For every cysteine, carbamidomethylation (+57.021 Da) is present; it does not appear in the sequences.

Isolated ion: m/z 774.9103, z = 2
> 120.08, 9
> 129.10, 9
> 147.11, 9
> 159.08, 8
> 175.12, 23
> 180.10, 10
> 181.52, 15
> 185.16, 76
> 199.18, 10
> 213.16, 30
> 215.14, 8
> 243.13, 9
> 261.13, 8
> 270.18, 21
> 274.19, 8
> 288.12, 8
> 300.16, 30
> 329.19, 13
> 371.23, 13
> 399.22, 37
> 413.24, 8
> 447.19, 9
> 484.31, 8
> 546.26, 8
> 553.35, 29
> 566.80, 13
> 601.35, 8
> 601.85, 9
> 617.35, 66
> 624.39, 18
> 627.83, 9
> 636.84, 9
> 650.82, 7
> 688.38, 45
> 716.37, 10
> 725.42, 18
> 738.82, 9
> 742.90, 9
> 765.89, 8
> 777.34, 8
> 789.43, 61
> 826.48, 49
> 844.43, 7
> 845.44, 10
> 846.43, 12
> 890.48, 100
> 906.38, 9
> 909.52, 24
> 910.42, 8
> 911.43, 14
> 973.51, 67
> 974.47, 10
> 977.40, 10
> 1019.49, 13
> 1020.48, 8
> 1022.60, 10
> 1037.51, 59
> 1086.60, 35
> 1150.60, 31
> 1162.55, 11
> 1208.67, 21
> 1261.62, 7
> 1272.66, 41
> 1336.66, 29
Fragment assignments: 175.12 (y(1)) | 185.16 (a(2)) | 213.16 (b(2)) | 215.14 (internal EL-28) | 243.13 (internal EL) | 261.13 (internal LM[+15.9949]) | 270.18 (b(3)) | 274.19 (y(2)) | 300.16 (internal IGE) | 371.23 (a(4)) | 399.22 (b(4)) | 413.24 (internal IGEL) | 447.19 (internal GELM[+15.9949]) | 553.35 (y(5)-64) | 566.80 (y(10)-18(2+)) | 617.35 (y(5)) | 624.39 (y(6)-64) | 688.38 (y(6)) | 716.37 (y(13)-18(2+)) | 789.43 (y(7)) | 826.48 (y(8)-64) | 890.48 (y(8)) | 973.51 (y(9)-64) | 1020.48 (y(9)-17) | 1037.51 (y(9)) | 1086.60 (y(10)-64) | 1150.60 (y(10)) | 1261.62 (y(11)-18) | 1272.66 (y(12)-64) | 1336.66 (y(12))
Possible peptides:
- VIGELM[+15.9949]TTAPM[+15.9949]VVR: very high
Calculated mass: 1547.8051 Da; Matched intensity: 72%; Bonds covered: 10 of 13; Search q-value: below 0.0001; Protein: CBS domain-containing protein cbsx1 (KIW84_024927, A0A9D4YI27); Protein's organism: Pisum sativum; Measured neutral mass: 1547.806 Da; Stretches of unproven order: V1-I2, P10-V12

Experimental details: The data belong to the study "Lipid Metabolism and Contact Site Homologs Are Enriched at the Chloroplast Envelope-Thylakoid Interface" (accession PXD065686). Sample source (organism): Lathyrus oleraceus. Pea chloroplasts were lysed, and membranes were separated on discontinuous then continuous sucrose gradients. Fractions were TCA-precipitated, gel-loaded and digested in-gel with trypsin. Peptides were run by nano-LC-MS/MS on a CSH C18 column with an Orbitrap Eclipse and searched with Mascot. Recorded for this sample: material: chloroplast membrane fraction; extract: sucrose gradient membrane fraction, in-gel tryptic digest. Digestion of the proteins employed trypsin. These spectra were measured on Orbitrap Eclipse.